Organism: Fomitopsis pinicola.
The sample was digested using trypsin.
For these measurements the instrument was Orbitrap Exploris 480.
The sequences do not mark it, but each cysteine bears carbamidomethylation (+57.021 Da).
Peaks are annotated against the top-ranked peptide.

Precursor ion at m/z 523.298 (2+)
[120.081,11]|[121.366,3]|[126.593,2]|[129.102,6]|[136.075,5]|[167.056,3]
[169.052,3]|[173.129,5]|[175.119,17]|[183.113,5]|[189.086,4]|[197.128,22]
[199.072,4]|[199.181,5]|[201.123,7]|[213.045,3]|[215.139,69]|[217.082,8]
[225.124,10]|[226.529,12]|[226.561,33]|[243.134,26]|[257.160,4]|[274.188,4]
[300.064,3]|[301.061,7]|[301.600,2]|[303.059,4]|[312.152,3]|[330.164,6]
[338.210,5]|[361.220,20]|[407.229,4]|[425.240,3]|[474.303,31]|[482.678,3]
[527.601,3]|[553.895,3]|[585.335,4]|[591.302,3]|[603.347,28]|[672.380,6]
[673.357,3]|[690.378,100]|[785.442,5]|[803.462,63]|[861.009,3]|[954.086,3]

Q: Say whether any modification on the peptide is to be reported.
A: No, none.

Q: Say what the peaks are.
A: 175.119 -> y1 | 274.188 -> y2 | 361.220 -> y3 | 474.303 -> y4 | 603.347 -> y5 | 690.378 -> y6 | 803.462 -> y7 | 243.134 -> b2 | 257.160 -> y2-NH3 | 585.335 -> y5-H2O | 673.357 -> y6-NH3 | 225.124 -> b2-H2O | 338.210 -> b3-H2O | 425.240 -> b4-H2O | 215.139 -> a2 | 173.129 -> int LS-CO | 183.113 -> int LS-H2O | 189.086 -> int SE-CO | 199.072 -> int SE-H2O | 201.123 -> int LS | 217.082 -> int SE | 330.164 -> int LSE

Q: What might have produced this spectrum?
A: ELLSELSVR
P(correct): 99%